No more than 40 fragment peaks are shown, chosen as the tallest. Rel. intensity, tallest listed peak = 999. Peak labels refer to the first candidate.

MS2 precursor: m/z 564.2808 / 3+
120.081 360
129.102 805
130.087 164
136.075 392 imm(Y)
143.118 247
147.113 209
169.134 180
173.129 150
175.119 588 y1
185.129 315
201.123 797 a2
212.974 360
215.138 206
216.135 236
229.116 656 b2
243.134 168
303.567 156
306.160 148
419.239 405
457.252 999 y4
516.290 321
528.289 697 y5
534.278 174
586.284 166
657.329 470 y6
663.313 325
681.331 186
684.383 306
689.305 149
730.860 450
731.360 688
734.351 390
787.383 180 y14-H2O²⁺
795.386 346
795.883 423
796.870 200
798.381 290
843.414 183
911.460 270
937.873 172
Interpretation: VEYTLGEELEAPGQR
Chance of being right: 0.90
Modified residues: none | Intensity explained: 34% | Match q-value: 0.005 | Protein: Eukaryotic translation initiation factor 4 gamma 1 (EIF4G1, F1MX04) | Position in protein: 1429-1443 | Taxon: Bos taurus | Neutral mass: 1689.821 Da | Residues the ladder does not order: V1-E2, Y3-L9, P12-Q14

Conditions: Organism of origin: Bos taurus. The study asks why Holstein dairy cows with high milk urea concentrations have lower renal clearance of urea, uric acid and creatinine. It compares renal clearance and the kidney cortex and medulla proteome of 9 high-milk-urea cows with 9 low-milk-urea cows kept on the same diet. Recorded for this sample: strain: German Holstein; material: kidney cortex and medulla; medium: total mixed ration, 15% crude protein. Peptides were generated by digestion with trypsin. Data were collected on Q Exactive HF.